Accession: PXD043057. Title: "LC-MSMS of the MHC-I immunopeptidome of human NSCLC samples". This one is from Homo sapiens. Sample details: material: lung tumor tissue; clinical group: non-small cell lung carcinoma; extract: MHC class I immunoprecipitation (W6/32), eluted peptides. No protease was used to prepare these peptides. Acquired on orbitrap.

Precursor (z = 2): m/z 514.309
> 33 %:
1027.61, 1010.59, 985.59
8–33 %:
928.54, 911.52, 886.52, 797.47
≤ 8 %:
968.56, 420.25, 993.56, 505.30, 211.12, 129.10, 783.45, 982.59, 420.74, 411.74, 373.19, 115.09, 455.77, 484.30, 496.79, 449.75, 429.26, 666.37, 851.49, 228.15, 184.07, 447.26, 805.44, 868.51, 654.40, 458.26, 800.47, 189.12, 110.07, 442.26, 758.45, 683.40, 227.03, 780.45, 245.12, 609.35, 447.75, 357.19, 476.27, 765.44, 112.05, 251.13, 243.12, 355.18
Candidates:
  ARERLGRAV (90%)
Elemental formula: C42H78N18O12
Calculated mass: 1026.6047 Da
Bonds covered: 5 of 8
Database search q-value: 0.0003
From protein: Nestin (NES, P48681)
Location: 207-215
Protein's organism: Homo sapiens
Neutral mass: 1026.603 Da
Ions assigned:
y2: 189.12
y7: 800.47
b2: 228.15
b3: 357.19
b6: 683.40
b7 2+: 420.25
b8 2+: 455.77
y6-NH3: 654.40
y7-NH3: 783.45
b2-NH3: 211.12
b5-NH3: 609.35
b6-NH3: 666.37
b7-NH3 2+: 411.74
b8-NH3 2+: 447.26
p-H2O 2+: 505.30
p: 1027.61